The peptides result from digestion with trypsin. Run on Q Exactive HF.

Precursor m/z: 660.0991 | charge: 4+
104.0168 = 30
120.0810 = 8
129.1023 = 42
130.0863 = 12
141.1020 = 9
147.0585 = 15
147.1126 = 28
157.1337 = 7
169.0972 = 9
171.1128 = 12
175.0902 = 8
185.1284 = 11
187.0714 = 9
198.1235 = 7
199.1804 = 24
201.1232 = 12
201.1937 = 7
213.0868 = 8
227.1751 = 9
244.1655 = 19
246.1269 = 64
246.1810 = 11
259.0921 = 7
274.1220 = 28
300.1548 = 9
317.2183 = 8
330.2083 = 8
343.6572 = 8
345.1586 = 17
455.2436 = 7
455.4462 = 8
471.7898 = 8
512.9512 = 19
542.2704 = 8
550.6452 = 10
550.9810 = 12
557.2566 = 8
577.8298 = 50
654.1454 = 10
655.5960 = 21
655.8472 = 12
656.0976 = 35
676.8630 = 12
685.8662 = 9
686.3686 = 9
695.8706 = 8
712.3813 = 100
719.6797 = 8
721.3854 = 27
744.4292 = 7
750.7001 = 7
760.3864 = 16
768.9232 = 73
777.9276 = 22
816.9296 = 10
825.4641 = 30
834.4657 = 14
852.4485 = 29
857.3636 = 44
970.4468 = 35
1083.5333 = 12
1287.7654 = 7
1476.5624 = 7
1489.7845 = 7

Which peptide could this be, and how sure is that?
  LGEEQNADILIATDPDADRLGIAVK, 0.99

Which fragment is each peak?
* 712.38 = y14-H2O++
* 768.92 = y15-H2O++
* 577.83 = y11++
* 857.36 = b8+
* 129.10 = y1-H2O+
* 970.45 = b9+
* 656.10 = precursor-NH3++++ iso1
* 825.46 = y16-H2O++
* 147.11 = y1+
* 721.39 = y14++
* 199.18 = internal IL-CO
* 777.93 = y15++
* 655.60 = precursor-H2O++++
* 244.17 = y5++
* 834.47 = y16++
* 676.86 = y13-H2O++
* 655.85 = precursor-NH3++++
* 171.11 = b2+
* 1083.53 = b10+
* 130.09 = y1-NH3+
* 185.13 = internal IA
* 246.18 = y2+
* 187.07 = internal GE
* 227.18 = internal IL
* 686.37 = y13++ iso1
* 300.15 = b3+
* 685.87 = y13++
* 213.09 = internal DP
* 557.26 = b5+
* 317.22 = y3+
* 471.79 = y9++
* 157.13 = internal IA-CO
* 259.09 = internal EE

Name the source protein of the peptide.
Phosphoglucomutase (pgcA, P18159), residues 290 to 314.

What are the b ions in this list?
b2, b3, b5, b8, b9 and b10.